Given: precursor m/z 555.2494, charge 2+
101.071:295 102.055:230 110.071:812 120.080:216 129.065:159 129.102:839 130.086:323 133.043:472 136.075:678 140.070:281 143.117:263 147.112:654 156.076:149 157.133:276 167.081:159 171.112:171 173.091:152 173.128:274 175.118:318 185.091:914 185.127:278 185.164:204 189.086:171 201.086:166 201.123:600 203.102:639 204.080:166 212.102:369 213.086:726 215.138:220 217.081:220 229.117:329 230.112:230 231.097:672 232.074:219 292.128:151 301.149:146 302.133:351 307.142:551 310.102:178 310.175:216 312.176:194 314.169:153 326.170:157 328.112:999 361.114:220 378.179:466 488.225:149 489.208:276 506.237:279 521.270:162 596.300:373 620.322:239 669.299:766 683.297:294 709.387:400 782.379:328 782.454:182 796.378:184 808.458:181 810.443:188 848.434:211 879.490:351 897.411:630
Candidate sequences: {"DPDLYQAC(cam)K": "very high, 99%"}
PTMs: carbamidomethylation on C8
Calculated monoisotopic mass: 1108.4859 Da
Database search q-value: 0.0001
From protein: Golgi apparatus protein 1-like isoform X1 (LOC116292546, A0A6P8HIS0)
Residues: 540-548
Observed mass: 1108.484 Da
Peak identities: immonium Q (101.071) | y1-H2O (129.102) | y1-NH3 (130.086) | immonium C(cam) (133.043) | immonium Y (136.075) | y1 (147.112) | a2 (185.091) | b2 (213.086) | y2 (307.142) | b3-H2O (310.102) | int. PDL (326.170) | b3 (328.112) | y3 (378.179) | y4-H2O (488.225) | y4-NH3 (489.208) | y4 (506.237) | y5 (669.299) | y6 (782.379) | y7 (897.411)

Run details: The sample is from Actinia fragacea. Protein cleavage by trypsin. How were the spectra acquired? On Q Exactive HF, using HCD.